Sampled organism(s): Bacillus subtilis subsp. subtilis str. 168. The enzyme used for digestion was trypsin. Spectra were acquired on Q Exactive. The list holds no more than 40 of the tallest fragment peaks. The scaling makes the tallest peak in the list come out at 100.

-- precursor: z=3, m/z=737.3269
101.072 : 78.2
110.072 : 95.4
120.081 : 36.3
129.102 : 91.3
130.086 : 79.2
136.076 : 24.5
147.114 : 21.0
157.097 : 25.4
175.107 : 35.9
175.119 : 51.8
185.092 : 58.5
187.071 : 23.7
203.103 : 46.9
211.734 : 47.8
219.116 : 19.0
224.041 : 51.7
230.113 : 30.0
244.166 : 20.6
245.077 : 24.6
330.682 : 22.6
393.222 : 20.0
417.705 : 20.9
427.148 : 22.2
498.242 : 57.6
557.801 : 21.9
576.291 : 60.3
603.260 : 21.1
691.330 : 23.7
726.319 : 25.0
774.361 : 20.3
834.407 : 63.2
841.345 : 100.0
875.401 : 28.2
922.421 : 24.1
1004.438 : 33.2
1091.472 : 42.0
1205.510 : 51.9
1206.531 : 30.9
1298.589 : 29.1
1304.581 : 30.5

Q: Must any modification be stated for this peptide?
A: Yes, the peptide carries oxidation on M8.

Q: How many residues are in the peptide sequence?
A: It has 19 residues.

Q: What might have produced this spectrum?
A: TTQADEIM[Oxidation]VNSETFEHADR
How sure: high

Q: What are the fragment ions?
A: {"immonium Q": 101.072, "immonium H": 110.072, "immonium F": 120.081, "a_2": 175.107, "y_1": 175.119, "b_2-H2O": 185.092, "int(AD)": 187.071, "b_2": 203.103, "int(TQ)": 230.113, "int(DE)": 245.077, "y_4": 498.242, "y_10++": 603.260, "y_12++": 726.319, "y_6": 774.361, "y_7": 875.401, "y_8": 1004.438, "y_9": 1091.472, "y_10": 1205.510, "b_11": 1206.531, "y_11": 1304.581}

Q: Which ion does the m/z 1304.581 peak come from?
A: m/z 1304.581 = y_11; the last 11 residues (VNSETFEHADR), charge 1+.

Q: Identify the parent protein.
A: Uncharacterized protein YvbT (yvbT, O32254), residues 304 to 322.